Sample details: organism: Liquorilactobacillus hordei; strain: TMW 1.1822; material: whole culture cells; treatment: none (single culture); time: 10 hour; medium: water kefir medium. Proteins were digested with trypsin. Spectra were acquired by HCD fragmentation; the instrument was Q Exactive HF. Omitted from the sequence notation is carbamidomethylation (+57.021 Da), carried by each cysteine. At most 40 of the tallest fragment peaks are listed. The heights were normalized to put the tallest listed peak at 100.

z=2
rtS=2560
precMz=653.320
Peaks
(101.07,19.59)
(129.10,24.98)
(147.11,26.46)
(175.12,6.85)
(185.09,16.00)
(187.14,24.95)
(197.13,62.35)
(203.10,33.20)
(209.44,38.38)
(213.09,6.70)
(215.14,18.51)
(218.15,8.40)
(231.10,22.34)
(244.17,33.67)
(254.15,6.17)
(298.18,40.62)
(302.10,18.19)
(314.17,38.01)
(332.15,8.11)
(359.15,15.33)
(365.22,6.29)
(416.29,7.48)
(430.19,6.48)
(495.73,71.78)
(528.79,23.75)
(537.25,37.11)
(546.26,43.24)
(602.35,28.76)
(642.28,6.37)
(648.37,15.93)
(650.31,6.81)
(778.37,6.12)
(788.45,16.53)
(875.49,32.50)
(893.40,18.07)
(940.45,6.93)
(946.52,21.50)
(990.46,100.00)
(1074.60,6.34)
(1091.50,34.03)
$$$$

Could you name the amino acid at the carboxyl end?
K, that is, lysine.

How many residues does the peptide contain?
Residue count: 11.

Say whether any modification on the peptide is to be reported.
No modification to report.

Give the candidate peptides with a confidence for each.
LTTPDQECTIK (99%)

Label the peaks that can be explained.
147.11	y1
650.31	y5
778.37	y6
893.40	y7
990.46	y8
495.73	y8^2
1091.50	y9
546.26	y9^2
215.14	b2
129.10	y1-H2O
537.25	y9-H2O^2
197.13	b2-H2O
298.18	b3-H2O
187.14	a2
185.09	internal-PD-CO
203.10	internal-TT
213.09	internal-PD
101.07	immonium Q
Apparently also in the isolation window: TEQASSVGEVVAK [z=2] - y2 218.15, b2 231.10, b3 359.15, y4 416.29, b4 430.19, y6 602.35, y8 788.45, y9 875.49, y10 946.52